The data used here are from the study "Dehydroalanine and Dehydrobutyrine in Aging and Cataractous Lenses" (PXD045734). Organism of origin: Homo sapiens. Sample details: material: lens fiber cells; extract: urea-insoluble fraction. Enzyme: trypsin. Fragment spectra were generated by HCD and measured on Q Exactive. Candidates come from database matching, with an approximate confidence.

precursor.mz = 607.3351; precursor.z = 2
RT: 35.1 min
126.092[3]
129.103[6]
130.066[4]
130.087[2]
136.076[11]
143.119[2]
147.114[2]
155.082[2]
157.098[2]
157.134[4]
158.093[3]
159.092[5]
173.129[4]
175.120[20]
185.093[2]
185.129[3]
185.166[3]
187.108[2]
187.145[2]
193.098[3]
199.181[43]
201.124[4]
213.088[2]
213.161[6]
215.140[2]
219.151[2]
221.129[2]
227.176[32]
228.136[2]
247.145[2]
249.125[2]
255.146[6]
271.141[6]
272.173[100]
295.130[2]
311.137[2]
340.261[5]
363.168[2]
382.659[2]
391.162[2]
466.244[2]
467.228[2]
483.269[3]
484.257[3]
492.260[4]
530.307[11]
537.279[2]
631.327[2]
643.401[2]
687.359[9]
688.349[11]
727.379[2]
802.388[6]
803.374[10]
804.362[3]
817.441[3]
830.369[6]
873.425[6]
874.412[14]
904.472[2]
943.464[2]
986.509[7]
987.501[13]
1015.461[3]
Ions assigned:
  175.120 y1 +R
  272.173 y2 +P
  484.257 y4 +PN[Deamidated]
  631.327 y5 +F
  688.349 y6 +G
  803.374 y7 +N[Deamidated]
  874.412 y8 +A
  987.501 y9 +I
  227.176 b2 +II
  340.261 b3 +I
  158.093 y1-NH3
  255.146 y2-NH3
  466.244 y4-H2O
  467.228 y4-NH3
  199.181 a2
  157.134 int IA-CO
  185.093 int PN[Deamidated]-CO
  185.129 int IA
  213.088 int PN[Deamidated]
  391.162 int AN[Deamidated]GF
Rank 1: IIIAN[Deamidated]GFPN[Deamidated]PR
Probability: 98%
Close rivals: none
PTMs: deamidation on N5 and deamidation on N9
Formula: C56H88N14O16
From protein: Lactase-like protein (LCTL, Q6UWM7)
Species: Homo sapiens
Neutral mass: 1212.656 Da